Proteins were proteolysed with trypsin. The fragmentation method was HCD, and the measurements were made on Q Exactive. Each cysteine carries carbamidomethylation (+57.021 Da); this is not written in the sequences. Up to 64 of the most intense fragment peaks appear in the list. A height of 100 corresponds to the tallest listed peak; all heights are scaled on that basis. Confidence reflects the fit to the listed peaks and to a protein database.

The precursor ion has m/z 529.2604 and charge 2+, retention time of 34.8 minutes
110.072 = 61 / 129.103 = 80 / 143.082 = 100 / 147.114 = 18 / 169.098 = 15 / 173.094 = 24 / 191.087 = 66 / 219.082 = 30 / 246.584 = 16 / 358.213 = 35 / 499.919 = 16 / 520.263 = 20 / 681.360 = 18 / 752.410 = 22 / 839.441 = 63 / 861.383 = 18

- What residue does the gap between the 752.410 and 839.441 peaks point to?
  The two peaks differ by 87.031; this matches serine (S), residue mass 87.032.

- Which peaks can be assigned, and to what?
  m/z 147.114: y1 +K
m/z 358.213: y3 +PN
m/z 681.360: y6 +SVH
m/z 752.410: y7 +A
m/z 839.441: y8 +S
m/z 219.082: b2 +SM
m/z 129.103: y1-18
m/z 191.087: a2
m/z 520.263: p-18(2+)
m/z 110.072: immonium H

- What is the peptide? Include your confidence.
  SMSASVHPNK
How sure: high, 99%

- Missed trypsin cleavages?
  The peptide contains none.